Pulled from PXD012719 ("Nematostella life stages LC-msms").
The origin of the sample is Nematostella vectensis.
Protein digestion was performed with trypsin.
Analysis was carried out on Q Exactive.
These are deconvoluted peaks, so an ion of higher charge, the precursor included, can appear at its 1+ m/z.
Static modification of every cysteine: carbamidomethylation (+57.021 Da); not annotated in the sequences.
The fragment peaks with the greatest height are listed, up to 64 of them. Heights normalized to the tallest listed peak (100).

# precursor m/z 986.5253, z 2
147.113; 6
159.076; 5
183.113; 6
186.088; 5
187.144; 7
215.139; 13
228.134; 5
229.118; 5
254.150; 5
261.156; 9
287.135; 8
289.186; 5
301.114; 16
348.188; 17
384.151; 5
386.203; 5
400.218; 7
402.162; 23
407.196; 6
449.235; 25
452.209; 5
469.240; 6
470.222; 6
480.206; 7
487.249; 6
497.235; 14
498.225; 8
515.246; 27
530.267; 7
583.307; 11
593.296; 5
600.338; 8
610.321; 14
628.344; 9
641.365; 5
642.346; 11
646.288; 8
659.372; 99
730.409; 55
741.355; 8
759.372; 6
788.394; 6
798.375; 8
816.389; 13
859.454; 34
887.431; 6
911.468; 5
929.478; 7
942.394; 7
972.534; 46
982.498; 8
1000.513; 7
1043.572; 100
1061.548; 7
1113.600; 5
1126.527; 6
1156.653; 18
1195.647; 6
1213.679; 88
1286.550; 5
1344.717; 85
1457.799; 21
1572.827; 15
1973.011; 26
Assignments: 147.113 -> y1 | 261.156 -> y2 | 348.188 -> y3 | 449.235 -> y4 | 659.372 -> y6 | 730.409 -> y7 | 859.454 -> y8 | 972.534 -> y9 | 1043.572 -> y10 | 1156.653 -> y11 | 1213.679 -> y12 | 1344.717 -> y13 | 1457.799 -> y14 | 1572.827 -> y15 | 215.139 -> b2 | 400.218 -> b4 | 515.246 -> b5 | 759.372 -> b7 | 816.389 -> b8 | 929.478 -> b9 | 1000.513 -> b10 | 1113.600 -> b11 | 641.365 -> y6-H2O | 642.346 -> y6-NH3 | 254.150 -> b3-H2O | 497.235 -> b5-H2O | 610.321 -> b6-H2O | 741.355 -> b7-H2O | 798.375 -> b8-H2O | 911.468 -> b9-H2O | 982.498 -> b10-H2O | 187.144 -> a2 | 487.249 -> a5 | 788.394 -> a8 | 159.076 -> internal TG | 186.088 -> internal GQ | 229.118 -> internal DI | 287.135 -> internal TGQ | 301.114 -> internal GQD | 402.162 -> internal TGQD
Best match: LTGQDIMGIALEAPLTSNK 99%
Modifications: none
Calculated mass: 1971.0347 Da
Error: +0.7 ppm
Explained intensity: 83%
Backbone bonds with an ion: 15 of 18
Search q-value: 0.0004
From protein: leucine--tRNA ligase (NEMVEDRAFT_v1g107058, A7S766)
Residues: 225-243
Taxon: Nematostella vectensis
Order not fixed by the main ion series: L1-T2, G3-Q4, P14-L15